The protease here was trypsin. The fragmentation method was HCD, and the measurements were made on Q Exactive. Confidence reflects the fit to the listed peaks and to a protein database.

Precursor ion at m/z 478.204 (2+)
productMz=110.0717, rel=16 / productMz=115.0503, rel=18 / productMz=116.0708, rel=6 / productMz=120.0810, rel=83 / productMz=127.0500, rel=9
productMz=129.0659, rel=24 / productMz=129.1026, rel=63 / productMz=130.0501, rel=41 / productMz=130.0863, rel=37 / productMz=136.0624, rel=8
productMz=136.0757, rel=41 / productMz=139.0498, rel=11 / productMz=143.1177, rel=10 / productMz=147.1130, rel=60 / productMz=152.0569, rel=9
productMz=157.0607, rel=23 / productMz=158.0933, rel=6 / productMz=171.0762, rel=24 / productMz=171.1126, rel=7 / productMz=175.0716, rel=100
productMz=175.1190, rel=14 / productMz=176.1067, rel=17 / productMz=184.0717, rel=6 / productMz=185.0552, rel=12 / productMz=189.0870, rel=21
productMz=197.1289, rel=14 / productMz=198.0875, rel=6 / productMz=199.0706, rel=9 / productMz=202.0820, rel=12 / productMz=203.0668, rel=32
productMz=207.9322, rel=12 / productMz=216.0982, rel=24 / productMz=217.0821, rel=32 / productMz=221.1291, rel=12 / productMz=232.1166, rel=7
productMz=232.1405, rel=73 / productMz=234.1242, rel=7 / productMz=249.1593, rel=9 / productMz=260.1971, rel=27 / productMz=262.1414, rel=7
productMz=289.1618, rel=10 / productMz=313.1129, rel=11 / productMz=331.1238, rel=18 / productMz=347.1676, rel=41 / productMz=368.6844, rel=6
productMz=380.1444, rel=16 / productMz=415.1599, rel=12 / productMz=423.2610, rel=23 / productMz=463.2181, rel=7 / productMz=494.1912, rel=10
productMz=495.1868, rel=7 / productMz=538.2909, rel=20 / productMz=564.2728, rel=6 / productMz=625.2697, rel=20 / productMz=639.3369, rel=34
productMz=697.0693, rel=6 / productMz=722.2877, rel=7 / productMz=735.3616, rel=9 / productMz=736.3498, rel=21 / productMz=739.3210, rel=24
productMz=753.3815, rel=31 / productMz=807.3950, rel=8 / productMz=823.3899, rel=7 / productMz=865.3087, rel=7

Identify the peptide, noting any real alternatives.
TDNFMN(deam)GR
Assignment confidence: 99%

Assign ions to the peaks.
120.0810: F immonium, 158.0933: y1-NH3, 175.1190: y1, 189.0870: a2, 199.0706: b2-H2O, 217.0821: b2, 232.1405: y2, 313.1129: b3-H2O, 331.1238: b3, 347.1676: y3, 722.2877: y6-NH3, 739.3210: y6

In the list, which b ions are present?
b2 and b3.

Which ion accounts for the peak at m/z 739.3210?
m/z 739.3210 = y6; the last 6 residues (NFMNGR), charge 1+.